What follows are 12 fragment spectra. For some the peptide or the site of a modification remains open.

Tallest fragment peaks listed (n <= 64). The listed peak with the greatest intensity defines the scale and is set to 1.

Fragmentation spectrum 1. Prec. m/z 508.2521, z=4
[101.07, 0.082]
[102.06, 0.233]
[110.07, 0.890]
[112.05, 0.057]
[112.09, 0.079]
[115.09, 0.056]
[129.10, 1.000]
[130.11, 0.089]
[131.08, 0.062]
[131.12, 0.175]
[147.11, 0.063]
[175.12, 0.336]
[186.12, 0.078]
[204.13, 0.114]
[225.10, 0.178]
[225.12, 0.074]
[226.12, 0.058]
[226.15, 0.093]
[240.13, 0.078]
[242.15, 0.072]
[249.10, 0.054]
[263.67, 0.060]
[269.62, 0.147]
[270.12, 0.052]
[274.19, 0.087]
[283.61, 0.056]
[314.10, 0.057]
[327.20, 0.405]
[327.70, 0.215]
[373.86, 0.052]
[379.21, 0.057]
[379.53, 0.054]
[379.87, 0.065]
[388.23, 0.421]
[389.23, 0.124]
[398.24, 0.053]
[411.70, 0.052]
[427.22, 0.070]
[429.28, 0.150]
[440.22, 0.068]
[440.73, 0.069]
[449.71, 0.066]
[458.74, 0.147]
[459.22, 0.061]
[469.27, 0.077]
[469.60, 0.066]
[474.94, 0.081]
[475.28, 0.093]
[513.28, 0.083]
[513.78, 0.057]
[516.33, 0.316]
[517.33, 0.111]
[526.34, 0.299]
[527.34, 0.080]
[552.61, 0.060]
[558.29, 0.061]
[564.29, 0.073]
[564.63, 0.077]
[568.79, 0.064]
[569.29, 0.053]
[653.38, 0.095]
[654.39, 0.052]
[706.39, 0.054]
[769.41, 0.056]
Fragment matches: no ion series assigned
Top candidate: no peptide assigned

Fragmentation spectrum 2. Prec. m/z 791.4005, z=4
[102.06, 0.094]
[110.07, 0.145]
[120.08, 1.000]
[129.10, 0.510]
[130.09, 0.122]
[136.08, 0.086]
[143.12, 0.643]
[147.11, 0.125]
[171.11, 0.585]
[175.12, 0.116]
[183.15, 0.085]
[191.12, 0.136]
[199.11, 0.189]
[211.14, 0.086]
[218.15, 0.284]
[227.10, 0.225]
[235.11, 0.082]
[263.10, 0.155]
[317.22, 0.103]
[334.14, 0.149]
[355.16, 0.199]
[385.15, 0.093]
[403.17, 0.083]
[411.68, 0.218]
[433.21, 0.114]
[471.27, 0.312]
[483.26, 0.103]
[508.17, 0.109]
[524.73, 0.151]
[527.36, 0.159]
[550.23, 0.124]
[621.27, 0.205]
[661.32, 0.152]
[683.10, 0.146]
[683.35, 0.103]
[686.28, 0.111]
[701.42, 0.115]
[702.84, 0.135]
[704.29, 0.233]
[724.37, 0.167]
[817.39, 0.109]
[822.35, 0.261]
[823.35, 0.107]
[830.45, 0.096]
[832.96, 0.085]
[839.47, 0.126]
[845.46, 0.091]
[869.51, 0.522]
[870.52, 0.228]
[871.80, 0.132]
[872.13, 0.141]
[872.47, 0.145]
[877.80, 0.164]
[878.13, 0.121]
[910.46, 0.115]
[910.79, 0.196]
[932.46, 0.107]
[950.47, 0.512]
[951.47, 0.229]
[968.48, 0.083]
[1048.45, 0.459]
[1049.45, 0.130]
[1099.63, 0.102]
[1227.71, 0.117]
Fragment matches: no ion series assigned
Top candidate: unassigned

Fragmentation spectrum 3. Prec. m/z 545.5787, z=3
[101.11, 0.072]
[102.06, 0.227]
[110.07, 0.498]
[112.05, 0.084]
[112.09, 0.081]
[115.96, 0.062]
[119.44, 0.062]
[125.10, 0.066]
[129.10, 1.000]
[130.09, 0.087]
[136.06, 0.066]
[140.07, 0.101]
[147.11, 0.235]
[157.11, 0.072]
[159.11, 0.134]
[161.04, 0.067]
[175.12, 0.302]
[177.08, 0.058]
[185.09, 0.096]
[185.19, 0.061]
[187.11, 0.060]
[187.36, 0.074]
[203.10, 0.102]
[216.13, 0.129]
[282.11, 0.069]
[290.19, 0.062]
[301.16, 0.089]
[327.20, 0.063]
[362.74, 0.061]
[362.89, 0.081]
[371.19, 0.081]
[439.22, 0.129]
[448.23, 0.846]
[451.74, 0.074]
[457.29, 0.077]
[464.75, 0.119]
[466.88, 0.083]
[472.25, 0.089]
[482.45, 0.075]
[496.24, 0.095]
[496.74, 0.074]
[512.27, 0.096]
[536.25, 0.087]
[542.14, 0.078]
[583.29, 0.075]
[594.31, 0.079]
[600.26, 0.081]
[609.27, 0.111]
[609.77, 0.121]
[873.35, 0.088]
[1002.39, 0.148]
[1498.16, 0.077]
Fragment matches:
101.11 → a1
129.10 → y1-H2O
147.11 → y1
216.13 → b2
439.22 → y9-H3PO4++
451.74 → b9-H2O++
457.29 → a4
600.26 → y5
609.77 → b12-H3PO4++
Top candidate: KSRLSSSSSNDS[+79.9663]GNK selected as M+1 (85%)
Mods: phosphorylation on S12 | Share of listed intensity explained: 27%

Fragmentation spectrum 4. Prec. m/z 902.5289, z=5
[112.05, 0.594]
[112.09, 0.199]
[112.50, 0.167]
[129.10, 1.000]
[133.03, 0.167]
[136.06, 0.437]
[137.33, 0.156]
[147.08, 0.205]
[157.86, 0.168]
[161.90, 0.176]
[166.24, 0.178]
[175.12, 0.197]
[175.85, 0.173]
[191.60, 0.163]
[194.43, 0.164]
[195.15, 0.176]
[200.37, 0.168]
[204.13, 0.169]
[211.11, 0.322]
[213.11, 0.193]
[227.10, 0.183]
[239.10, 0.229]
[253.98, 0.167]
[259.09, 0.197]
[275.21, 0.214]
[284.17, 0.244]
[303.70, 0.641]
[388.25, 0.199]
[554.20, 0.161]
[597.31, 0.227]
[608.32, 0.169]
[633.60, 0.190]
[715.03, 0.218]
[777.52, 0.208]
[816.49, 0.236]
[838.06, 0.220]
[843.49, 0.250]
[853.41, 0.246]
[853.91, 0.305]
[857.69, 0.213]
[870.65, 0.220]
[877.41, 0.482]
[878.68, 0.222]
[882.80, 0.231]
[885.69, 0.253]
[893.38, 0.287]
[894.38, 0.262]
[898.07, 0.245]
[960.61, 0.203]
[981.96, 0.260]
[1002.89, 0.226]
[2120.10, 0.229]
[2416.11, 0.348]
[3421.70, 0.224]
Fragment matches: no ion series assigned
Top candidate: unknown

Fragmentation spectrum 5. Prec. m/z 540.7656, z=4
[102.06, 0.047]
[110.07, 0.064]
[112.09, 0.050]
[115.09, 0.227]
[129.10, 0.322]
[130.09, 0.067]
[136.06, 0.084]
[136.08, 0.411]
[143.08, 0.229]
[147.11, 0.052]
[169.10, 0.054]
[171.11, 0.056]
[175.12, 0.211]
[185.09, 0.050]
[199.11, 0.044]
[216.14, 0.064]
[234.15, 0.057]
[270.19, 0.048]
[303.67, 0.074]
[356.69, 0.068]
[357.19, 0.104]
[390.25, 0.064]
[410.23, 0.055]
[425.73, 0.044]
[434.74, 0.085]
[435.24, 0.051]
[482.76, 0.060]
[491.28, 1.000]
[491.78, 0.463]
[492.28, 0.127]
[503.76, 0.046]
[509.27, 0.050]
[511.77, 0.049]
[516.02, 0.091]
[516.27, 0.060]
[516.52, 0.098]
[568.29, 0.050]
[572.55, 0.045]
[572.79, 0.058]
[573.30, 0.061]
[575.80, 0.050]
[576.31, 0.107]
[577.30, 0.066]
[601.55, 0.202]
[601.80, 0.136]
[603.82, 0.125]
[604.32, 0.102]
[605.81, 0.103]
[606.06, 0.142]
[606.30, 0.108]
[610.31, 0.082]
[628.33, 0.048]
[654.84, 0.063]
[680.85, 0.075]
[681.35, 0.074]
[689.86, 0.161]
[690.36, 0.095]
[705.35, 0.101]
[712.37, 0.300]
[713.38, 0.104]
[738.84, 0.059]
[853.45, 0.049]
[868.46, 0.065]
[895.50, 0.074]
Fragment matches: no ion series assigned
Top candidate: no peptide assigned

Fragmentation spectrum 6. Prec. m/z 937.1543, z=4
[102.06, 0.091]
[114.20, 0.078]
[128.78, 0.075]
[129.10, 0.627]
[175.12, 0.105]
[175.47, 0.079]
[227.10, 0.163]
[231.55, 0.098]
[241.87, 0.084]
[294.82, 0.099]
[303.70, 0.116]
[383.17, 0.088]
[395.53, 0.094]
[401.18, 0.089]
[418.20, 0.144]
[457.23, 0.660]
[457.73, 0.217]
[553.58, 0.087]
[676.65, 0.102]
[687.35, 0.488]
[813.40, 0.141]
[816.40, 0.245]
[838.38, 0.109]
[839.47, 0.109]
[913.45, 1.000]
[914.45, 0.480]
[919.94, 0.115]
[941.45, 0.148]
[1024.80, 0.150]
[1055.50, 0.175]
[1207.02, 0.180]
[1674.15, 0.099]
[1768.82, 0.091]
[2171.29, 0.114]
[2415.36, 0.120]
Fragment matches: no ion series assigned
Top candidate: no peptide assigned

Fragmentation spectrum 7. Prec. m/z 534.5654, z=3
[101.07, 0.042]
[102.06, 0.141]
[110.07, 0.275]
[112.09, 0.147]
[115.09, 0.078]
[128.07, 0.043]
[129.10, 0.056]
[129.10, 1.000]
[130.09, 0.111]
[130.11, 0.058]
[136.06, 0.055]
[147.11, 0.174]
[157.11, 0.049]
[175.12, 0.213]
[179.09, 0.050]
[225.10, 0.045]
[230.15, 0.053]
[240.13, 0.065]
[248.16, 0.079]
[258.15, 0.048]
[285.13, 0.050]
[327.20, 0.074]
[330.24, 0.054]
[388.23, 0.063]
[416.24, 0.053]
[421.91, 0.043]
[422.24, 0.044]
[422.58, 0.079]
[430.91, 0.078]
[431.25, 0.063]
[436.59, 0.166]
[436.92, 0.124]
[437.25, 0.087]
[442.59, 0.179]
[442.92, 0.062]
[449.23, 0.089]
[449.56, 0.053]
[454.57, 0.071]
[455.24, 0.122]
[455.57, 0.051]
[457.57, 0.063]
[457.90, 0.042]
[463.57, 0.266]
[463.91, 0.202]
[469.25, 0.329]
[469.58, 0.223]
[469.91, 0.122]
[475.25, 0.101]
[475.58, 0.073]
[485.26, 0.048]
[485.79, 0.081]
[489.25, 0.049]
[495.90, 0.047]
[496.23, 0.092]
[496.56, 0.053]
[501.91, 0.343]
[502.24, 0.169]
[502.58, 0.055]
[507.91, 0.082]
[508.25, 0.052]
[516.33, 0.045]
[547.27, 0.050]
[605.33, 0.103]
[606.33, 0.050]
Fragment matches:
101.07 → a1
175.12 → y1
230.15 → b2
327.20 → b3
436.59 → y6++
469.25 → b4-H2O
501.91 → precursor-H3PO4+++
Top candidate: KTPC[+57.0215]GEGSKT[+79.9663]WDR (55%); alternatively KTPC[+57.0215]GEGS[+79.9663]KTWDR (35%)

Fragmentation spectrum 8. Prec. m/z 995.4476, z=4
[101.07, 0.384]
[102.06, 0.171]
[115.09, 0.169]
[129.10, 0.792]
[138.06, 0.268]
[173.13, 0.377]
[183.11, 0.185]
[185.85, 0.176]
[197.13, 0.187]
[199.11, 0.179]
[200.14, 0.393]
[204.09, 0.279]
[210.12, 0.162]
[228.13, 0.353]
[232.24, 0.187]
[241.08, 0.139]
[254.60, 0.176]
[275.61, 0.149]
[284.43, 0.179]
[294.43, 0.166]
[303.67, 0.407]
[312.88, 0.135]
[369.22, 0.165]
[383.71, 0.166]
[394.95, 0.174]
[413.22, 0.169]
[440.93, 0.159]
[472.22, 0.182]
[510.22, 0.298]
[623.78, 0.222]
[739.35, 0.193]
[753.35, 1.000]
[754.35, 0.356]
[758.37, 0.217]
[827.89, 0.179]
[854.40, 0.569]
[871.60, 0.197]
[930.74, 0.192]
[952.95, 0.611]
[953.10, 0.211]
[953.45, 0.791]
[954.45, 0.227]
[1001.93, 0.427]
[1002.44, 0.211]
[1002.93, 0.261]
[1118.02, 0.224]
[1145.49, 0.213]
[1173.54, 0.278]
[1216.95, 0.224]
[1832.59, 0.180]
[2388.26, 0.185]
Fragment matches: no ion series assigned
Top candidate: unidentified

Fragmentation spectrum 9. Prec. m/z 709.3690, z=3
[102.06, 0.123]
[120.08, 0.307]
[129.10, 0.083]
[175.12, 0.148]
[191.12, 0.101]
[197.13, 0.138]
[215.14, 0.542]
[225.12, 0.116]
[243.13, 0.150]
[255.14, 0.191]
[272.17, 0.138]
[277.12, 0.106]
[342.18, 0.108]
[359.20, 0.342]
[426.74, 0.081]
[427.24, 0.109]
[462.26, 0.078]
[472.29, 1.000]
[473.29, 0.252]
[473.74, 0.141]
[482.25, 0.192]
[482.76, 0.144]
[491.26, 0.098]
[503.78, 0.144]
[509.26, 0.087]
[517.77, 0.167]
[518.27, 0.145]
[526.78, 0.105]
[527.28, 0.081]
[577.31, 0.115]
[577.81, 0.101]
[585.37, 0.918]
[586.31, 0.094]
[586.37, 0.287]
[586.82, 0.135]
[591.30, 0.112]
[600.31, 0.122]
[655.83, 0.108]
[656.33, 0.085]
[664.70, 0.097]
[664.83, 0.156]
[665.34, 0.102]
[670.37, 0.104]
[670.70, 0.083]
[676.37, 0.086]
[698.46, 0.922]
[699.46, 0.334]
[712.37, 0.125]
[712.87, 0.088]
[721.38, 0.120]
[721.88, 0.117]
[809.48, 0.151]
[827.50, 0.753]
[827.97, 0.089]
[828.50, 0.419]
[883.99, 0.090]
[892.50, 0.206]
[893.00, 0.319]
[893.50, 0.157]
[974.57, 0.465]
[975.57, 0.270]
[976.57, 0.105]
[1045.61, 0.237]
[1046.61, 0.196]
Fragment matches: no ion series assigned
Top candidate: no reliable match

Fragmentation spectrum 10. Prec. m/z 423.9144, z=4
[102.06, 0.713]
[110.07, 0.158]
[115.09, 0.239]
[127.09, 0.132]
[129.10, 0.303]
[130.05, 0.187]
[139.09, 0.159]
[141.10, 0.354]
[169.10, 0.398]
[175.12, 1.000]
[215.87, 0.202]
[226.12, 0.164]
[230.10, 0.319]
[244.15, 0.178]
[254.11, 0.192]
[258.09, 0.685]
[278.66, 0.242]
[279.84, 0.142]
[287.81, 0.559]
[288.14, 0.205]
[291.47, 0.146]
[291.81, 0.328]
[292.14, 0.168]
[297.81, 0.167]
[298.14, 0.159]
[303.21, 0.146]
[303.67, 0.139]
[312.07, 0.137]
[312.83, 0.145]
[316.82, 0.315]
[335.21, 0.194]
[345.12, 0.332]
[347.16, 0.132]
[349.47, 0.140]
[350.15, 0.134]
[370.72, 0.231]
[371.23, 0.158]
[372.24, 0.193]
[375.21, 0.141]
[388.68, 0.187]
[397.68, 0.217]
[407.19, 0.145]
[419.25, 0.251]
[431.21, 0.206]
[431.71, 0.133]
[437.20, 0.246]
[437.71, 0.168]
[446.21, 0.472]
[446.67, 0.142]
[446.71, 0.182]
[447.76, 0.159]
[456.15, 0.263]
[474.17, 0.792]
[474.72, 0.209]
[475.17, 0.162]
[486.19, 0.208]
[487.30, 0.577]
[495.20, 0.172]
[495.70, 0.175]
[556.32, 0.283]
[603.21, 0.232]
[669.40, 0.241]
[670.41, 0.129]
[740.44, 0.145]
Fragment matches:
110.07 → immonium H
127.09 → b2-H2O
129.10 → y1-H2O
175.12 → y3++
258.09 → b3-H2O
345.12 → b4-H3PO4
474.17 → b8++ or b5-H3PO4
Top candidate: SGMS[+79.9663]EM[+15.9949]DLLHM[+15.9949]DSK (35%); alternatively SGMSEM[+15.9949]DLLHM[+15.9949]DS[+79.9663]K (20%); alternatively S[+79.9663]GM[+15.9949]SEMDLLHM[+15.9949]DSK (15%); alternatively S[+79.9663]GMSEM[+15.9949]DLLHM[+15.9949]DSK (15%)

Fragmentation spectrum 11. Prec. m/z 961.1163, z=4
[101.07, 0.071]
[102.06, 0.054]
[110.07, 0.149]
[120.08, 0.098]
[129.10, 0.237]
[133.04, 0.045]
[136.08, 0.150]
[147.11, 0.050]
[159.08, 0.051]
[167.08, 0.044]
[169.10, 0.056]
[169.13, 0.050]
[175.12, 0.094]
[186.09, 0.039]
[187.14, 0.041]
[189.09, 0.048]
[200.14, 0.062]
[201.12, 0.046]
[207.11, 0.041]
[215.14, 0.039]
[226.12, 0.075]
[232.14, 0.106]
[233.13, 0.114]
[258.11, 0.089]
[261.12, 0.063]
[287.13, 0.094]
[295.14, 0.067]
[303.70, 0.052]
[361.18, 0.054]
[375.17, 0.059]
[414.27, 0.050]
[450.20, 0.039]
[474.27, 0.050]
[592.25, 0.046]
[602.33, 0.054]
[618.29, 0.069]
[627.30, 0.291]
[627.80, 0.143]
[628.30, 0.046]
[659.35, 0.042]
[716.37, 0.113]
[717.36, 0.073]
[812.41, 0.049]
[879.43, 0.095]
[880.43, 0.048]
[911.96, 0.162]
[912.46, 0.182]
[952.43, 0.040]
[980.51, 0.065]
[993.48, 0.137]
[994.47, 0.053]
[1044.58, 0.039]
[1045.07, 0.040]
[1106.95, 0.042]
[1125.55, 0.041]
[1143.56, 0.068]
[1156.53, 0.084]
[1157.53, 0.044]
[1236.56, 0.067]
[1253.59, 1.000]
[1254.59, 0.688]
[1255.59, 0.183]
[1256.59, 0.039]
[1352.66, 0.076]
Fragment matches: no ion series assigned
Top candidate: not identified

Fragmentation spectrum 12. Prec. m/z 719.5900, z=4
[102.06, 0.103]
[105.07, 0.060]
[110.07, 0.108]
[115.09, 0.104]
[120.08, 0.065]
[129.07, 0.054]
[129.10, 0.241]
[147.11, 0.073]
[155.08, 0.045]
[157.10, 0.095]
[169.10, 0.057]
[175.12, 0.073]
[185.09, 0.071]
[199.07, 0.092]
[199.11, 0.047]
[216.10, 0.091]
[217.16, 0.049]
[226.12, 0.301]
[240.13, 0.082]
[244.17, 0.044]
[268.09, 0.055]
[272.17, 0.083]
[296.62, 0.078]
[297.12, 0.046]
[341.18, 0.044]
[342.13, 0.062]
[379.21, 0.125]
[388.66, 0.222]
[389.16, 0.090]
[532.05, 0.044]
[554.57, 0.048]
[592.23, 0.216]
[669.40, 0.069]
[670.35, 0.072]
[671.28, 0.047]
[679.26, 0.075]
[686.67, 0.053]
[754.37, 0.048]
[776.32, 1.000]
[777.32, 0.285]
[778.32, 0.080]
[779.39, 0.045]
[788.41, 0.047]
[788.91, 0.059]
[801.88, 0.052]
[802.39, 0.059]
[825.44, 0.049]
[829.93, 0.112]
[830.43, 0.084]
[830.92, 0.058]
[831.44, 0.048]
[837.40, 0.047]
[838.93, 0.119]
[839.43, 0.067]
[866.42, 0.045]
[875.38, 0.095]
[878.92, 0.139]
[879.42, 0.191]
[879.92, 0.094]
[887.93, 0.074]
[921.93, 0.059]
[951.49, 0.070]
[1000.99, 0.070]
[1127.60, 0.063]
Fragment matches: no ion series assigned
Top candidate: unassigned

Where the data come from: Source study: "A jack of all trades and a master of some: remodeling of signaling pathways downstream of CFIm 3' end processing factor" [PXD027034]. The specimen is from Homo sapiens. Run on Q Exactive HF. Fragments were measured at unit resolution, so match them within 0.5 m/z.